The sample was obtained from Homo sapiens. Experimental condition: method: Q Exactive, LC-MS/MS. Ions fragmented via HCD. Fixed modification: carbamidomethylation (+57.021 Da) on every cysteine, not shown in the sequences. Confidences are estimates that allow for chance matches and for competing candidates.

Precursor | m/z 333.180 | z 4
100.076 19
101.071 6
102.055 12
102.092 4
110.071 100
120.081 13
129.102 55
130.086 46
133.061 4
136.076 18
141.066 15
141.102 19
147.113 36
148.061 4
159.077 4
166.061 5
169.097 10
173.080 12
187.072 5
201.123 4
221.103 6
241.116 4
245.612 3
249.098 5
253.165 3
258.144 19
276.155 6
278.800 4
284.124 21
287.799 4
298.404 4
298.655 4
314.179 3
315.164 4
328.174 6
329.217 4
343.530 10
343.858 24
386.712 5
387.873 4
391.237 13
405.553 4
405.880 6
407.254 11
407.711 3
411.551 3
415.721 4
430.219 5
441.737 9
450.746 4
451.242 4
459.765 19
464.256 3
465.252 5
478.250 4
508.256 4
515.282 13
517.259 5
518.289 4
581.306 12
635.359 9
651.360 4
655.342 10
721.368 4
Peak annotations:
147.11 y1 +K
276.16 y2 +E
391.24 y6^2+
459.77 y7^2+ +H
581.31 y9^2+ +DQ
387.87 y9^3+
411.55 y10^3+ +A
169.10 b2 +PA
284.12 b3 +D
478.25 b8^2+
129.10 y1-18
130.09 y1-17
258.14 y2-18
651.36 y5-17
515.28 y8-17^2+
141.10 a2
159.08 int AD-28
187.07 int AD
101.07 imm(Q)
102.06 imm(E)
110.07 imm(H)
Interpretation: PADQHLRHVEK - 99%
Intensity explained: 59% | Backbone bonds with an ion: 8 of 10